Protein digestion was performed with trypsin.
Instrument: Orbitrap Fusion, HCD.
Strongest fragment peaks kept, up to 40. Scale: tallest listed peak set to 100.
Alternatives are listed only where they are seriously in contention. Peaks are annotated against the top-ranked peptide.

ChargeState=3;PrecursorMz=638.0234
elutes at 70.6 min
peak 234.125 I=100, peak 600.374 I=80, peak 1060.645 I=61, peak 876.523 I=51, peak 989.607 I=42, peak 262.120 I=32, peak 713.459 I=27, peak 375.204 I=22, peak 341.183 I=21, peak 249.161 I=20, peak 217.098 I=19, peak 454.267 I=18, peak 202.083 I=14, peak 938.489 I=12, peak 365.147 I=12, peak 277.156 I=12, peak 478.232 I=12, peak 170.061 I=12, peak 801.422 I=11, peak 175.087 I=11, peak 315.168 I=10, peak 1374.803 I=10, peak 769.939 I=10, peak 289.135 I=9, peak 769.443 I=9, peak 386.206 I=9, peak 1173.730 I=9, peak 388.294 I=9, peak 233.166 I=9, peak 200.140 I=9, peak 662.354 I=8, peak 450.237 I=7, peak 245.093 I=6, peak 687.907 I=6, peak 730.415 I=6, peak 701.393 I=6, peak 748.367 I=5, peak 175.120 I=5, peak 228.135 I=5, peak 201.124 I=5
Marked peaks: 388.29 y3+ +KLK; 600.37 y5+ +PD; 713.46 y6+ +L; 876.52 y7+ +Y; 989.61 y8+ +L; 1060.65 y9+ +A; 1173.73 y10+ +I; 1374.80 y12+ +SN; 687.91 y12++; 769.44 y13++ +Y; 262.12 b2+ +NF; 375.20 b3+ +L; 245.09 b2-NH3+; 234.13 a2+; 200.14 int(NI-CO); 202.08 int(SN); 228.14 int(NI); 249.16 int(LY-CO); 277.16 int(LY); 315.17 int(SNI); 341.18 int(PDK); 365.15 int(YSN); 386.21 int(SNIA); 454.27 int(LPDK); 478.23 int(LYSN); 769.94 y13++ isotope
Possible sequences:
- NFLYSNIALYLPDKLK (0.99)
Mass error: -1.2 ppm; Cleavages seen: 10 of 15; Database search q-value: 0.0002; Neutral mass: 1911.048 Da; Order not shown by the fragments: N1-F2, S5-N6, P12-D13, K14-K16